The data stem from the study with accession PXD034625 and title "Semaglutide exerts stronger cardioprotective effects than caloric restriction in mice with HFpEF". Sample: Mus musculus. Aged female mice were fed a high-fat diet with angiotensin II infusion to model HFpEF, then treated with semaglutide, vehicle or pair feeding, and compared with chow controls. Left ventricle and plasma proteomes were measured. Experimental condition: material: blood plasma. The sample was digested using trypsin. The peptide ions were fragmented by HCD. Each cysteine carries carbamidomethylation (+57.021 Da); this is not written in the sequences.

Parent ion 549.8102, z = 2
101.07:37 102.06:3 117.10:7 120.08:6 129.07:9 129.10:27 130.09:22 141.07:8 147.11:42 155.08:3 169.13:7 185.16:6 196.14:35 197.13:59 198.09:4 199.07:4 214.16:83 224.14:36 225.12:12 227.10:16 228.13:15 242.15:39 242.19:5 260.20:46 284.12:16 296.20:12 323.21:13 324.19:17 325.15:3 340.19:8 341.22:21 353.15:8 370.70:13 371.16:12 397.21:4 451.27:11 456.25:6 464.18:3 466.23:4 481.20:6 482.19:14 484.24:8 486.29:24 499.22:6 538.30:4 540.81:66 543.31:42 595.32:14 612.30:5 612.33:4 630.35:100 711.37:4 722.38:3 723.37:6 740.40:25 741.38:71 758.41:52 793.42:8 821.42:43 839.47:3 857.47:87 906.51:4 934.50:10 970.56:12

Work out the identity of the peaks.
[(147.11, "y1"), (260.20, "y2"), (486.29, "y4"), (543.31, "y5"), (630.35, "y6"), (758.41, "y7"), (857.47, "y8"), (970.56, "y9"), (242.15, "b2"), (341.22, "b3"), (129.10, "y1-H2O"), (130.09, "y1-NH3"), (242.19, "y2-H2O"), (612.33, "y6-H2O"), (740.40, "y7-H2O"), (741.38, "y7-NH3"), (370.70, "y7-H2O^2"), (839.47, "y8-H2O"), (224.14, "b2-H2O"), (225.12, "b2-NH3"), (323.21, "b3-H2O"), (324.19, "b3-NH3"), (451.27, "b4-H2O"), (538.30, "b5-H2O"), (595.32, "b6-H2O"), (821.42, "b8-H2O"), (934.50, "b9-H2O"), (101.07, "a1"), (214.16, "a2"), (540.81, "parent-H2O^2"), (155.08, "internal GP"), (227.10, "internal PE"), (228.13, "internal VQ"), (284.12, "internal GPE"), (340.19, "internal PEL"), (371.16, "internal SGPE"), (397.21, "internal GPEL"), (102.06, "immonium E")]

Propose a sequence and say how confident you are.
* QLVQSGPELK: secure

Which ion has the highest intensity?
Ion: y6. m/z: 630.35. Corresponds to the last 6 residues (SGPELK), charge 1+.